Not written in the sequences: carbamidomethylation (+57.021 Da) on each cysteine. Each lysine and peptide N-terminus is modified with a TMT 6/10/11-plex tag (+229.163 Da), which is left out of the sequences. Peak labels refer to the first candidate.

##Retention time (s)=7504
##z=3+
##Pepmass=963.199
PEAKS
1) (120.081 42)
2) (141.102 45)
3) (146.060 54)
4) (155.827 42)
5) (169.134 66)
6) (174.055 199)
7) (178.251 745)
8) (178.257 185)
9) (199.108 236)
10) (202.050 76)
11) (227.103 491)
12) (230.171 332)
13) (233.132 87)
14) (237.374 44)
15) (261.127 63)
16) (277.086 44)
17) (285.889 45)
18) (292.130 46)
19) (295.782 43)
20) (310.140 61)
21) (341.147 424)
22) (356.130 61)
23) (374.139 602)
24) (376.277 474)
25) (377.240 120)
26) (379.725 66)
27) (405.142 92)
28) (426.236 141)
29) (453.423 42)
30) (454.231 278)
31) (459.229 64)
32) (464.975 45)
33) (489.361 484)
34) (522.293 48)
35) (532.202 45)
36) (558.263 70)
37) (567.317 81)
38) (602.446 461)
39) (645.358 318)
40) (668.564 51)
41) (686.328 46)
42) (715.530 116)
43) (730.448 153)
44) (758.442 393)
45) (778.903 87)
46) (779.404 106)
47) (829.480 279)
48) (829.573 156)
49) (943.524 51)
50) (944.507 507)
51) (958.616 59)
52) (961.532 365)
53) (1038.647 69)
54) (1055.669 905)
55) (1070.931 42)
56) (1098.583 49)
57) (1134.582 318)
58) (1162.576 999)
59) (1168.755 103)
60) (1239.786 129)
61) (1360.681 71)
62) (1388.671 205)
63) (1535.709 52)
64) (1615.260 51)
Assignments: [(376.277, "y1"), (489.361, "y2"), (602.446, "y3"), (715.530, "y4"), (829.573, "y5"), (958.616, "y6"), (1055.669, "y7"), (1168.755, "y8"), (1239.786, "y9"), (377.240, "b1"), (645.358, "b4"), (758.442, "b5"), (829.480, "b6"), (944.507, "b7"), (1162.576, "b8"), (1388.671, "b10"), (1535.709, "b11"), (1038.647, "y7-NH3"), (730.448, "a5"), (1134.582, "a8"), (1360.681, "a10"), (199.108, "internal PE-CO"), (227.103, "internal PE"), (233.132, "internal M[+15.9949]I-CO"), (261.127, "internal M[+15.9949]I"), (277.086, "internal EM[+15.9949]"), (341.147, "internal PEN"), (356.130, "internal PEM[+15.9949]-H2O"), (374.139, "internal PEM[+15.9949]"), (405.142, "internal ADW[+31.9898]"), (454.231, "internal LPEN"), (558.263, "internal PEM[+15.9949]IA"), (567.317, "internal PENIL"), (120.081, "Imm-F"), (230.171, "whole tag")]
Call: FGPNIADW[+31.9898]PEM[+15.9949]IALPENILLK [0.90]
Calculated monoisotopic mass: 2886.5607 Da
Intensity explained: 76%
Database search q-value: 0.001
Source protein: Aconitate hydratase domain protein (Dhaf_1133, B8FZW9)
Protein positions: 539-559
Residues whose order the peaks leave open: G2-N4, P9-E10

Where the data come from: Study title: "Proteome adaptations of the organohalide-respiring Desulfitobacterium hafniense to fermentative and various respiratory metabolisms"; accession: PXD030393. The sample originates from Desulfitobacterium hafniense DCB-2. Sample details: strain: DCB-2; material: cells; extract: OFF-Gel peptide fraction; fraction: 01. Peptides were generated by digestion with trypsin. Spectra were acquired by HCD fragmentation; the instrument was Orbitrap Fusion Lumos.